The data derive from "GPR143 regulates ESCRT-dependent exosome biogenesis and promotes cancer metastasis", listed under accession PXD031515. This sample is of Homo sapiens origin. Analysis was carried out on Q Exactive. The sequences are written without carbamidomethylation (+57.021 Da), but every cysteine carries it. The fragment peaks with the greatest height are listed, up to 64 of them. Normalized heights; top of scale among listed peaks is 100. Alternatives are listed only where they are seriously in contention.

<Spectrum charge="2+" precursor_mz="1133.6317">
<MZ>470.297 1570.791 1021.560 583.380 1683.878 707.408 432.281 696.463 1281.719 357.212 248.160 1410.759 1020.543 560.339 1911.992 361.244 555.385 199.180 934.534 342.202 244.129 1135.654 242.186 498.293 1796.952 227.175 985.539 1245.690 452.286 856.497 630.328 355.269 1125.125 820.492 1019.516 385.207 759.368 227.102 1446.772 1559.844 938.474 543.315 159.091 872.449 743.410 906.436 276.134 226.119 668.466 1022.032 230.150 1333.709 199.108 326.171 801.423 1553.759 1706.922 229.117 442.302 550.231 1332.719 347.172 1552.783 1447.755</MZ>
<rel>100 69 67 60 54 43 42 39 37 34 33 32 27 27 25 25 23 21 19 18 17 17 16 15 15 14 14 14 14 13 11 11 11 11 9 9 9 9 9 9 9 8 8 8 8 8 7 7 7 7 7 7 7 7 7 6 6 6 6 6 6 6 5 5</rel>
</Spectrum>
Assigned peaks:
248.160: y2 +TK
361.244: y3 +L
432.281: y4 +A
560.339: y5 +Q
707.408: y6 +F
820.492: y7 +I
934.534: y8 +N
1021.560: y9 +S
1281.719: y11 +FL
1410.759: y12 +E
1570.791: y13 +C
1683.878: y14 +L
1796.952: y15 +I
1911.992: y16 +D
1020.543: y17 2+ +K
227.175: b2 +IL
355.269: b3 +K
470.297: b4 +D
583.380: b5 +I
696.463: b6 +L
856.497: b7 +C
985.539: b8 +E
1245.690: b10 +FL
1332.719: b11 +S
1446.772: b12 +N
1559.844: b13 +I
1706.922: b14 +F
230.150: y2-H2O
543.315: y5-NH3
1552.783: y13-H2O
1553.759: y13-NH3
452.286: b4-H2O
199.180: a2
442.302: a4
555.385: a5
668.466: a6
1125.125: precursor-NH3 2+
229.117: internal-DI
242.186: internal-LK
244.129: internal-KD
276.134: internal-FQ
342.202: internal-DIL
347.172: internal-FQA
357.212: internal-LKD
550.231: internal-LCEF
1333.709: b11 M+1
1447.755: b12 M+1
Hits:
#1 ILKDILCEFLSNIFQALTK 99%
PTMs: only the fixed ones; Molecular formula: C105H172N24O29S; Calculated mass: 2265.2443 Da; Explained intensity: 87%; Bond coverage: 15 of 18; Protein: Protein SAAL1 (SAAL1, Q96ER3); Residues: 395-413; Species: Homo sapiens